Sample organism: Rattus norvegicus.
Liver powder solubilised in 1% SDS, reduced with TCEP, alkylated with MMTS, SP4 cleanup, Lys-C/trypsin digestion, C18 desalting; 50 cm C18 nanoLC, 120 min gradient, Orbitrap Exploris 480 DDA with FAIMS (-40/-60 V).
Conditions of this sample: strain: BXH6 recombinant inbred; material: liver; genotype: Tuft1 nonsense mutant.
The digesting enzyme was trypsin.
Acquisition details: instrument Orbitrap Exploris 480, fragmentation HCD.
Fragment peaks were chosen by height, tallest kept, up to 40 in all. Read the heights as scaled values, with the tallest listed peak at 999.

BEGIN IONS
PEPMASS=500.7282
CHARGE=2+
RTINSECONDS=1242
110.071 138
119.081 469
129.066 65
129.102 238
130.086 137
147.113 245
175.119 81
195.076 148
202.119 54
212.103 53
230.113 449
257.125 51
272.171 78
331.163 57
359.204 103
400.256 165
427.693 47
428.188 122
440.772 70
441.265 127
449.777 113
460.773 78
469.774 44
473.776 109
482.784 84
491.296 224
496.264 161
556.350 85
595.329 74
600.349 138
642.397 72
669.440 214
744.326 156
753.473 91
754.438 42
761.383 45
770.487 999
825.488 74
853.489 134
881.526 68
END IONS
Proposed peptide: GAQC(mmts)VHSPR
Posterior probability: 99%
Lower-ranked matches: none found
Molecular formula: C39H65N15O12S2; Calculated monoisotopic mass: 999.4379 Da; Mass error: +4.0 ppm; Matched intensity: 18%; Bond coverage: 7 of 8; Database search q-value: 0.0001; Residues the ladder does not order: G1-A2
Labelled peaks: imm H = 110.071, b2 = 129.066, y1 = 175.119, b3 = 257.125, y2 = 272.171, y3 = 359.204, y7-H2O²⁺ = 427.693, y7-NH3²⁺ = 428.188, y4 = 496.264, y5 = 595.329, y6 = 744.326